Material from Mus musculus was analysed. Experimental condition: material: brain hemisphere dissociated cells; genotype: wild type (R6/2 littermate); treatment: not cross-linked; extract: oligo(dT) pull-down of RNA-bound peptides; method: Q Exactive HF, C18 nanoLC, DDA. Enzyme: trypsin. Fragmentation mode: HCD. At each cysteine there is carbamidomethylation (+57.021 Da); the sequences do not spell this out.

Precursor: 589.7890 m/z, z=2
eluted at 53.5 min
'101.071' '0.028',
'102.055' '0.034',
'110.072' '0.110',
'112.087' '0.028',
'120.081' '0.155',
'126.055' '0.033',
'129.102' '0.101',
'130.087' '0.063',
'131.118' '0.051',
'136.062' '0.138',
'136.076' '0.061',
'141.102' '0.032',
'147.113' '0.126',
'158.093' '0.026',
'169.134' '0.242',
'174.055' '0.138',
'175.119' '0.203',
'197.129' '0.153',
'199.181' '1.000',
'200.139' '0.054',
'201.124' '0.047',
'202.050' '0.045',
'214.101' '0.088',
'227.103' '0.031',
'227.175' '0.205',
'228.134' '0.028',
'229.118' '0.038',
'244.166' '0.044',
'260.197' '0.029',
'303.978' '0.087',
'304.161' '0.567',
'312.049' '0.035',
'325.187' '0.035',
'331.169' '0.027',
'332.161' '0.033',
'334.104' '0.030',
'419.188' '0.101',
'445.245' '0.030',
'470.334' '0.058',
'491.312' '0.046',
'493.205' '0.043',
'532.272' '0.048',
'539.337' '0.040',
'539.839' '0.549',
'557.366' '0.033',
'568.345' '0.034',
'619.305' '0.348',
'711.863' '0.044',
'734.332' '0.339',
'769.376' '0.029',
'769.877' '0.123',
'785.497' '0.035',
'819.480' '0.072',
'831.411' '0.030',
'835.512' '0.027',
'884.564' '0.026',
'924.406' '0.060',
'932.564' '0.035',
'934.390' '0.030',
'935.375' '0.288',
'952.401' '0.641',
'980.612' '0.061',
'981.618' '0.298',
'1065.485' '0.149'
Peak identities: immonium E 102.055, immonium R-NH3 112.087, y1-NH3 158.093, y1 175.119, a2 199.181, internal-SL 201.124, b2 227.175, internal-LD 229.118, y2 304.161, internal-IW(diox) 332.161, internal-W(diox)D 334.104, y3 419.188, b3 445.245, y4 532.272, y5 619.305, y6 734.332, y7-H2O 934.390, y7-NH3 935.375, y7 952.401, y8 1065.485
ID: LIW(diox)DSLDER
Est. probability: 90%
Also possible: none close
Modified residues: dioxidation on W3; Monoisotopic mass: 1177.5615 Da; Mass error: +1.6 ppm; Share of listed intensity explained: 54%; Bond coverage: 8 of 8; From protein: Dystonin (Dst, Q91ZU6); Position in protein: 6178-6186; Protein's organism: Mus musculus; Neutral mass: 1177.563 Da